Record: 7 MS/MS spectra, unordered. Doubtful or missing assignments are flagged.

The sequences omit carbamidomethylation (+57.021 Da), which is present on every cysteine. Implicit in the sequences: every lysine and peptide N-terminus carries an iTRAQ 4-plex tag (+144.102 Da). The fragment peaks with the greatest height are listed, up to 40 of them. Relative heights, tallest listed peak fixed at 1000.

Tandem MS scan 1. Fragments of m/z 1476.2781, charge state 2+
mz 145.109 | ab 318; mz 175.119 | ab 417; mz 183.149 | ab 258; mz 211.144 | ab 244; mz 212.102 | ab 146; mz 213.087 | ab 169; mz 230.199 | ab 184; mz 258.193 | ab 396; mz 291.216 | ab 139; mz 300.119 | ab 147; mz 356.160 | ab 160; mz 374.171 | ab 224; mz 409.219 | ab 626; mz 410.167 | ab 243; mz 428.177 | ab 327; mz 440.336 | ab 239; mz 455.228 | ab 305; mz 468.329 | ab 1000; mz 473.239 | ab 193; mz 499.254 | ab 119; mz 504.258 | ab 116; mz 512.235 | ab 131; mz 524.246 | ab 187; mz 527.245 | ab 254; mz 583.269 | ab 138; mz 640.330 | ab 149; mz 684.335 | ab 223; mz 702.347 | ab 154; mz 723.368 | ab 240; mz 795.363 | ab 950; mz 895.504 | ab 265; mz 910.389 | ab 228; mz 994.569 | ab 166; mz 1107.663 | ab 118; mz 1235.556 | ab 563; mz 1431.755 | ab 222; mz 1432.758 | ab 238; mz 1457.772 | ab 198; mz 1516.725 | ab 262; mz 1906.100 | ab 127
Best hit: LPIPDSQVLTINPALPVEDAAEDYAR
Match probability: 90%
Chemical formula: C129[13C]3H211N32[15N]O43; Theoretical neutral mass: 2950.5410 Da; Source protein: 6-phosphogluconolactonase (Pgls, Q9CQ60)
Annotated peaks:
mz 145.109 | ab 318 | ann cleaved tag; mz 175.119 | ab 417 | ann y1; mz 183.149 | ab 258 | ann internal-PI-CO; mz 211.144 | ab 244 | ann internal-PI; mz 212.102 | ab 146 | ann internal-NP; mz 213.087 | ab 169 | ann internal-PD; mz 230.199 | ab 184 | ann a1; mz 258.193 | ab 396 | ann b1; mz 291.216 | ab 139 | ann unassigned; mz 300.119 | ab 147 | ann internal-PDS; mz 356.160 | ab 160 | ann unassigned; mz 374.171 | ab 224 | ann unassigned; mz 409.219 | ab 626 | ann y3; mz 410.167 | ab 243 | ann unassigned; mz 428.177 | ab 327 | ann internal-PDSQ; mz 440.336 | ab 239 | ann a3; mz 455.228 | ab 305 | ann unassigned; mz 468.329 | ab 1000 | ann b3; mz 473.239 | ab 193 | ann unassigned; mz 499.254 | ab 119 | ann unassigned; mz 504.258 | ab 116 | ann unassigned; mz 512.235 | ab 131 | ann internal-PVEDA; mz 524.246 | ab 187 | ann y4; mz 527.245 | ab 254 | ann internal-PDSQV; mz 583.269 | ab 138 | ann internal-PVEDAA; mz 640.330 | ab 149 | ann internal-PDSQVL; mz 684.335 | ab 223 | ann unassigned; mz 702.347 | ab 154 | ann unassigned; mz 723.368 | ab 240 | ann unassigned; mz 795.363 | ab 950 | ann y7; mz 895.504 | ab 265 | ann b7; mz 910.389 | ab 228 | ann y8; mz 994.569 | ab 166 | ann b8; mz 1107.663 | ab 118 | ann unassigned; mz 1235.556 | ab 563 | ann y11; mz 1431.755 | ab 222 | ann unassigned; mz 1432.758 | ab 238 | ann unassigned; mz 1457.772 | ab 198 | ann unassigned; mz 1516.725 | ab 262 | ann y14; mz 1906.100 | ab 127 | ann unassigned

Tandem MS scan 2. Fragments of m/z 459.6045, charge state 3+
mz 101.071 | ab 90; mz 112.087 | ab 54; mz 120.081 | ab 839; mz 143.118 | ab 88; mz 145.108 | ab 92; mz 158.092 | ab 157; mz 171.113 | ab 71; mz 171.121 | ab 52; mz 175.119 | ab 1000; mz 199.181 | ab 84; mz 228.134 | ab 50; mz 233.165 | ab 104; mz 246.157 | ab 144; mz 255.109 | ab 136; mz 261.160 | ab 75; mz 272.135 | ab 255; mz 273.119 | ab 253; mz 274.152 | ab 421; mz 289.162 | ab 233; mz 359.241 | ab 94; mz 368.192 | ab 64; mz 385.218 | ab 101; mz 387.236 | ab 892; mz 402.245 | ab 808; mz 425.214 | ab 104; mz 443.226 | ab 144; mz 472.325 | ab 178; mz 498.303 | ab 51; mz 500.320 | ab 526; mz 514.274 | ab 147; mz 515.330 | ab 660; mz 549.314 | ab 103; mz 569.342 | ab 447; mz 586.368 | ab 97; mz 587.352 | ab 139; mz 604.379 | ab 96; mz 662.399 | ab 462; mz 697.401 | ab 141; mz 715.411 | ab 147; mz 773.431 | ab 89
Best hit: ELISQFLLNR
Match probability: 99%
Chemical formula: C60[13C]3H105N16[15N]O17; Theoretical neutral mass: 1375.7945 Da; Source protein: Alpha-1-antitrypsin 1-4 (Serpina1d, Q00897)
Annotated peaks:
mz 101.071 | ab 90 | ann imm Q; mz 112.087 | ab 54 | ann imm R-NH3; mz 120.081 | ab 839 | ann imm F; mz 143.118 | ab 88 | ann unassigned; mz 145.108 | ab 92 | ann cleaved tag; mz 158.092 | ab 157 | ann y1-NH3; mz 171.113 | ab 71 | ann unassigned; mz 171.121 | ab 52 | ann unassigned; mz 175.119 | ab 1000 | ann y1; mz 199.181 | ab 84 | ann unassigned; mz 228.134 | ab 50 | ann internal-LN; mz 233.165 | ab 104 | ann internal-FL-CO; mz 246.157 | ab 144 | ann a1; mz 255.109 | ab 136 | ann unassigned; mz 261.160 | ab 75 | ann internal-FL; mz 272.135 | ab 255 | ann y2-NH3; mz 273.119 | ab 253 | ann unassigned; mz 274.152 | ab 421 | ann b1; mz 289.162 | ab 233 | ann y2; mz 359.241 | ab 94 | ann a2; mz 368.192 | ab 64 | ann unassigned; mz 385.218 | ab 101 | ann y3-NH3; mz 387.236 | ab 892 | ann b2; mz 402.245 | ab 808 | ann y3; mz 425.214 | ab 104 | ann unassigned; mz 443.226 | ab 144 | ann unassigned; mz 472.325 | ab 178 | ann a3; mz 498.303 | ab 51 | ann y4-NH3; mz 500.320 | ab 526 | ann b3; mz 514.274 | ab 147 | ann unassigned; mz 515.330 | ab 660 | ann y4; mz 549.314 | ab 103 | ann unassigned; mz 569.342 | ab 447 | ann b4-H2O; mz 586.368 | ab 97 | ann unassigned; mz 587.352 | ab 139 | ann b4; mz 604.379 | ab 96 | ann unassigned; mz 662.399 | ab 462 | ann y5; mz 697.401 | ab 141 | ann b5-H2O; mz 715.411 | ab 147 | ann b5; mz 773.431 | ab 89 | ann y6-NH3

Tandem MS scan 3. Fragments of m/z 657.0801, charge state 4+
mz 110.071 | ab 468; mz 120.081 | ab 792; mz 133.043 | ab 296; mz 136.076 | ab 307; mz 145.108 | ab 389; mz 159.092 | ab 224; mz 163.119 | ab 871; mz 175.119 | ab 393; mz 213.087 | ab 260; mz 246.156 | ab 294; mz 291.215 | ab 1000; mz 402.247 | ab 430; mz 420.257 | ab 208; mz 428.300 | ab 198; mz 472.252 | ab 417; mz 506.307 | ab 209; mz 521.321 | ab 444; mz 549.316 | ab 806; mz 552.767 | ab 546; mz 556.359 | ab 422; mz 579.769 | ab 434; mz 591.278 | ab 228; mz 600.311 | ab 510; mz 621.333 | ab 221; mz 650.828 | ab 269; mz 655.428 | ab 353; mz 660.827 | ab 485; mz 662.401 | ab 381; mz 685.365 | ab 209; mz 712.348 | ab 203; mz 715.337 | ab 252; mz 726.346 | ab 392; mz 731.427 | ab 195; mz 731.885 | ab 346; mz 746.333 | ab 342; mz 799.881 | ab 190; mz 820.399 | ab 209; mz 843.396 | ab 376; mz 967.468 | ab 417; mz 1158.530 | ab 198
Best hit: NNQHTVEMTLGGGACIIGGDLPAR
Match probability: 60%
Annotated peaks:
mz 110.071 | ab 468 | ann imm H; mz 120.081 | ab 792 | ann unassigned; mz 133.043 | ab 296 | ann imm C(cam); mz 136.076 | ab 307 | ann unassigned; mz 145.108 | ab 389 | ann cleaved tag; mz 159.092 | ab 224 | ann unassigned; mz 163.119 | ab 871 | ann unassigned; mz 175.119 | ab 393 | ann y1; mz 213.087 | ab 260 | ann unassigned; mz 246.156 | ab 294 | ann y2; mz 291.215 | ab 1000 | ann unassigned; mz 402.247 | ab 430 | ann unassigned; mz 420.257 | ab 208 | ann unassigned; mz 428.300 | ab 198 | ann unassigned; mz 472.252 | ab 417 | ann unassigned; mz 506.307 | ab 209 | ann unassigned; mz 521.321 | ab 444 | ann unassigned; mz 549.316 | ab 806 | ann unassigned; mz 552.767 | ab 546 | ann unassigned; mz 556.359 | ab 422 | ann unassigned; mz 579.769 | ab 434 | ann unassigned; mz 591.278 | ab 228 | ann b9-H2O^2+; mz 600.311 | ab 510 | ann y12^2+; mz 621.333 | ab 221 | ann unassigned; mz 650.828 | ab 269 | ann unassigned; mz 655.428 | ab 353 | ann unassigned; mz 660.827 | ab 485 | ann unassigned; mz 662.401 | ab 381 | ann unassigned; mz 685.365 | ab 209 | ann y7; mz 712.348 | ab 203 | ann unassigned; mz 715.337 | ab 252 | ann unassigned; mz 726.346 | ab 392 | ann unassigned; mz 731.427 | ab 195 | ann unassigned; mz 731.885 | ab 346 | ann unassigned; mz 746.333 | ab 342 | ann unassigned; mz 799.881 | ab 190 | ann unassigned; mz 820.399 | ab 209 | ann unassigned; mz 843.396 | ab 376 | ann unassigned; mz 967.468 | ab 417 | ann b7; mz 1158.530 | ab 198 | ann unassigned

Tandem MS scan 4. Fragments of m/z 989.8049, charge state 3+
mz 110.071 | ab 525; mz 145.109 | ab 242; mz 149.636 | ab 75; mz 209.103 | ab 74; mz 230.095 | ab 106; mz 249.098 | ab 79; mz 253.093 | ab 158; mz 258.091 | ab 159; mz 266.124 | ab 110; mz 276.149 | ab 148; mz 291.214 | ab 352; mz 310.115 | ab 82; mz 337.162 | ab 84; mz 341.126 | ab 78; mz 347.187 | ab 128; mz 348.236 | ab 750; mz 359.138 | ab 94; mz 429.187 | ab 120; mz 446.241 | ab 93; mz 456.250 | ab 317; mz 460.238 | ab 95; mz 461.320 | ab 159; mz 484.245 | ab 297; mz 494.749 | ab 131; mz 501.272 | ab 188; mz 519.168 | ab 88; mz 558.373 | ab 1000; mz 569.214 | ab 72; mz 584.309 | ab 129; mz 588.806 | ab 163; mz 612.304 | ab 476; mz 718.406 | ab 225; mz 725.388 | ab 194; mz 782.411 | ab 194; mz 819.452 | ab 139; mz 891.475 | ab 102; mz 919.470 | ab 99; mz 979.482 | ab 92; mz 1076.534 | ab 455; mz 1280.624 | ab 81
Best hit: MAHQLGHSLGMQHDGFPCTCPLGK
Match probability: 99%
Chemical formula: C121[13C]6H199N37[15N]2O35S4; Theoretical neutral mass: 2966.4016 Da; Source protein: Disintegrin and metalloproteinase domain-containing protein 7 (Adam7, O35227)
Annotated peaks:
mz 110.071 | ab 525 | ann imm H; mz 145.109 | ab 242 | ann cleaved tag; mz 149.636 | ab 75 | ann unassigned; mz 209.103 | ab 74 | ann internal-AH; mz 230.095 | ab 106 | ann internal-PC-CO; mz 249.098 | ab 79 | ann unassigned; mz 253.093 | ab 158 | ann internal-HD; mz 258.091 | ab 159 | ann internal-PC; mz 266.124 | ab 110 | ann internal-HQ; mz 276.149 | ab 148 | ann b1; mz 291.214 | ab 352 | ann y1; mz 310.115 | ab 82 | ann internal-HDG; mz 337.162 | ab 84 | ann internal-AHQ; mz 341.126 | ab 78 | ann internal-PCT-H2O; mz 347.187 | ab 128 | ann b2; mz 348.236 | ab 750 | ann y2; mz 359.138 | ab 94 | ann internal-PCT; mz 429.187 | ab 120 | ann unassigned; mz 446.241 | ab 93 | ann unassigned; mz 456.250 | ab 317 | ann a3; mz 460.238 | ab 95 | ann b7^2+; mz 461.320 | ab 159 | ann y3; mz 484.245 | ab 297 | ann b3; mz 494.749 | ab 131 | ann b8-H2O^2+; mz 501.272 | ab 188 | ann unassigned; mz 519.168 | ab 88 | ann internal-PCTC; mz 558.373 | ab 1000 | ann y4; mz 569.214 | ab 72 | ann unassigned; mz 584.309 | ab 129 | ann a4; mz 588.806 | ab 163 | ann b10^2+; mz 612.304 | ab 476 | ann b4; mz 718.406 | ab 225 | ann y5; mz 725.388 | ab 194 | ann b5; mz 782.411 | ab 194 | ann b6; mz 819.452 | ab 139 | ann y6; mz 891.475 | ab 102 | ann a7; mz 919.470 | ab 99 | ann b7; mz 979.482 | ab 92 | ann y7; mz 1076.534 | ab 455 | ann y8; mz 1280.624 | ab 81 | ann y10

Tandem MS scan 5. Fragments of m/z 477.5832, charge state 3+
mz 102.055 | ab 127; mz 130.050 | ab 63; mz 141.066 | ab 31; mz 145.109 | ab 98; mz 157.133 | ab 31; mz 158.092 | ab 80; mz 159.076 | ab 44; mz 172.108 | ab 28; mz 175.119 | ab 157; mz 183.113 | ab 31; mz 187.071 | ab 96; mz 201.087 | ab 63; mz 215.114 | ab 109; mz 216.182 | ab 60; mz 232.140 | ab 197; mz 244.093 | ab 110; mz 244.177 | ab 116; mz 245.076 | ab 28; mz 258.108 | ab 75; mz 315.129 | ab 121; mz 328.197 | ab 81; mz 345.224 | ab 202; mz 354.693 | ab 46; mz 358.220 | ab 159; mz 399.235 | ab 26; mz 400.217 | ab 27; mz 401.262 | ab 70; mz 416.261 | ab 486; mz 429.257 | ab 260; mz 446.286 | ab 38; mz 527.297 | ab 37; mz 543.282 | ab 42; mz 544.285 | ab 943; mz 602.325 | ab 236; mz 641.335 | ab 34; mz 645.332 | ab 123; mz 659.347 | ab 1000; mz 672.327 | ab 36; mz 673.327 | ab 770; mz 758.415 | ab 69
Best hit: VNADEVGGEALGR
Match probability: 99%
Chemical formula: C56[13C]3H99N18[15N]O22; Theoretical neutral mass: 1429.7283 Da
Annotated peaks:
mz 102.055 | ab 127 | ann imm E; mz 130.050 | ab 63 | ann unassigned; mz 141.066 | ab 31 | ann unassigned; mz 145.109 | ab 98 | ann cleaved tag; mz 157.133 | ab 31 | ann unassigned; mz 158.092 | ab 80 | ann y1-NH3; mz 159.076 | ab 44 | ann internal-AD-CO; mz 172.108 | ab 28 | ann unassigned; mz 175.119 | ab 157 | ann y1; mz 183.113 | ab 31 | ann unassigned; mz 187.071 | ab 96 | ann internal-AD; mz 201.087 | ab 63 | ann internal-EA; mz 215.114 | ab 109 | ann y2-NH3; mz 216.182 | ab 60 | ann a1; mz 232.140 | ab 197 | ann y2; mz 244.093 | ab 110 | ann internal-GGE; mz 244.177 | ab 116 | ann b1; mz 245.076 | ab 28 | ann internal-DE; mz 258.108 | ab 75 | ann internal-GEA; mz 315.129 | ab 121 | ann internal-GGEA; mz 328.197 | ab 81 | ann y3-NH3; mz 345.224 | ab 202 | ann y3; mz 354.693 | ab 46 | ann unassigned; mz 358.220 | ab 159 | ann b2; mz 399.235 | ab 26 | ann y4-NH3; mz 400.217 | ab 27 | ann unassigned; mz 401.262 | ab 70 | ann a3; mz 416.261 | ab 486 | ann y4; mz 429.257 | ab 260 | ann b3; mz 446.286 | ab 38 | ann unassigned; mz 527.297 | ab 37 | ann y5-H2O; mz 543.282 | ab 42 | ann unassigned; mz 544.285 | ab 943 | ann b4; mz 602.325 | ab 236 | ann y6; mz 641.335 | ab 34 | ann y7-H2O; mz 645.332 | ab 123 | ann a5; mz 659.347 | ab 1000 | ann y7; mz 672.327 | ab 36 | ann unassigned; mz 673.327 | ab 770 | ann b5; mz 758.415 | ab 69 | ann y8

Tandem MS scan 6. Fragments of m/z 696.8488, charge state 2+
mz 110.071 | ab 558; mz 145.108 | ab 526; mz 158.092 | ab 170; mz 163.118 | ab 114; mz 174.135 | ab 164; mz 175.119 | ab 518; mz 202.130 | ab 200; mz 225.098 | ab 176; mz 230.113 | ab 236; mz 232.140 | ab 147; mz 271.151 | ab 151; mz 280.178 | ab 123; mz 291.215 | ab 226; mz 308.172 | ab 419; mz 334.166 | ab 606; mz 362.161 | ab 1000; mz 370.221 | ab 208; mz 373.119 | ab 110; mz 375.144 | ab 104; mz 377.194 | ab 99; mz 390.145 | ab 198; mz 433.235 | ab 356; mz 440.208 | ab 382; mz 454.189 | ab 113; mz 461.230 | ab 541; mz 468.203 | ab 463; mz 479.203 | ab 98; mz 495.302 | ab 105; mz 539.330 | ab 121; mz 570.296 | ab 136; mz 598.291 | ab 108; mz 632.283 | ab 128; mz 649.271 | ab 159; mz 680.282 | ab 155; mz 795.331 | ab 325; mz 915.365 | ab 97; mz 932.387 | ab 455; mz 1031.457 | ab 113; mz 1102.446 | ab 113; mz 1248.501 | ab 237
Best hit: IQNWHEEHR
Match probability: 60%
Annotated peaks:
mz 110.071 | ab 558 | ann imm H; mz 145.108 | ab 526 | ann cleaved tag; mz 158.092 | ab 170 | ann y1-NH3; mz 163.118 | ab 114 | ann unassigned; mz 174.135 | ab 164 | ann unassigned; mz 175.119 | ab 518 | ann y1; mz 202.130 | ab 200 | ann unassigned; mz 225.098 | ab 176 | ann unassigned; mz 230.113 | ab 236 | ann unassigned; mz 232.140 | ab 147 | ann unassigned; mz 271.151 | ab 151 | ann unassigned; mz 280.178 | ab 123 | ann unassigned; mz 291.215 | ab 226 | ann unassigned; mz 308.172 | ab 419 | ann unassigned; mz 334.166 | ab 606 | ann unassigned; mz 362.161 | ab 1000 | ann unassigned; mz 370.221 | ab 208 | ann unassigned; mz 373.119 | ab 110 | ann unassigned; mz 375.144 | ab 104 | ann unassigned; mz 377.194 | ab 99 | ann unassigned; mz 390.145 | ab 198 | ann unassigned; mz 433.235 | ab 356 | ann unassigned; mz 440.208 | ab 382 | ann unassigned; mz 454.189 | ab 113 | ann unassigned; mz 461.230 | ab 541 | ann unassigned; mz 468.203 | ab 463 | ann unassigned; mz 479.203 | ab 98 | ann unassigned; mz 495.302 | ab 105 | ann unassigned; mz 539.330 | ab 121 | ann unassigned; mz 570.296 | ab 136 | ann unassigned; mz 598.291 | ab 108 | ann unassigned; mz 632.283 | ab 128 | ann unassigned; mz 649.271 | ab 159 | ann unassigned; mz 680.282 | ab 155 | ann unassigned; mz 795.331 | ab 325 | ann unassigned; mz 915.365 | ab 97 | ann unassigned; mz 932.387 | ab 455 | ann unassigned; mz 1031.457 | ab 113 | ann unassigned; mz 1102.446 | ab 113 | ann unassigned; mz 1248.501 | ab 237 | ann unassigned

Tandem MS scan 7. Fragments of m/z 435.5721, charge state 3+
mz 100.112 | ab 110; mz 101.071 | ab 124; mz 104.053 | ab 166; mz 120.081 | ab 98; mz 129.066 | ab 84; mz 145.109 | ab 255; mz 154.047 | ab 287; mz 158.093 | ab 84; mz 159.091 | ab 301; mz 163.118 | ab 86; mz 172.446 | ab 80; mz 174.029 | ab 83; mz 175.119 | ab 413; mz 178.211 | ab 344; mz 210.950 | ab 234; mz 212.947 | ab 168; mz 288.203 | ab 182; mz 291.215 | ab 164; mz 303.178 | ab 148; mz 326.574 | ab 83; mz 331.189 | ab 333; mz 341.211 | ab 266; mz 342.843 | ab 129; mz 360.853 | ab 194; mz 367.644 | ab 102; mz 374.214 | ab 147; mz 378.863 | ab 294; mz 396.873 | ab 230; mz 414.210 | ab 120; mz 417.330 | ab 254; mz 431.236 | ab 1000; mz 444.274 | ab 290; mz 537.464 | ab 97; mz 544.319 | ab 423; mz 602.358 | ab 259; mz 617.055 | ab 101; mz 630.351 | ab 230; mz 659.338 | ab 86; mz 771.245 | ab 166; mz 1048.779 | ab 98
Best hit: WLWMLGAQR
Match probability: 99%
Chemical formula: C59[13C]3H93N16[15N]O12S; Theoretical neutral mass: 1303.6981 Da; Source protein: S-adenosyl-L-methionine-dependent tRNA 4-demethylwyosine synthase TYW1 (Tyw1, Q8BJM7)
Annotated peaks:
mz 100.112 | ab 110 | ann unassigned; mz 101.071 | ab 124 | ann imm Q; mz 104.053 | ab 166 | ann imm M; mz 120.081 | ab 98 | ann unassigned; mz 129.066 | ab 84 | ann internal-GA; mz 145.109 | ab 255 | ann cleaved tag; mz 154.047 | ab 287 | ann unassigned; mz 158.093 | ab 84 | ann y1-NH3; mz 159.091 | ab 301 | ann imm W; mz 163.118 | ab 86 | ann unassigned; mz 172.446 | ab 80 | ann unassigned; mz 174.029 | ab 83 | ann unassigned; mz 175.119 | ab 413 | ann y1; mz 178.211 | ab 344 | ann unassigned; mz 210.950 | ab 234 | ann unassigned; mz 212.947 | ab 168 | ann unassigned; mz 288.203 | ab 182 | ann unassigned; mz 291.215 | ab 164 | ann unassigned; mz 303.178 | ab 148 | ann y2; mz 326.574 | ab 83 | ann unassigned; mz 331.189 | ab 333 | ann b1; mz 341.211 | ab 266 | ann unassigned; mz 342.843 | ab 129 | ann unassigned; mz 360.853 | ab 194 | ann unassigned; mz 367.644 | ab 102 | ann unassigned; mz 374.214 | ab 147 | ann y3; mz 378.863 | ab 294 | ann unassigned; mz 396.873 | ab 230 | ann unassigned; mz 414.210 | ab 120 | ann y4-NH3; mz 417.330 | ab 254 | ann unassigned; mz 431.236 | ab 1000 | ann y4; mz 444.274 | ab 290 | ann b2; mz 537.464 | ab 97 | ann unassigned; mz 544.319 | ab 423 | ann y5; mz 602.358 | ab 259 | ann a3; mz 617.055 | ab 101 | ann unassigned; mz 630.351 | ab 230 | ann b3; mz 659.338 | ab 86 | ann unassigned; mz 771.245 | ab 166 | ann unassigned; mz 1048.779 | ab 98 | ann unassigned

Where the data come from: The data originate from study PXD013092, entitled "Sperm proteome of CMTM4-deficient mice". The sample comes from Mus musculus. Protease for the digest: trypsin. Analysis was carried out on Q Exactive.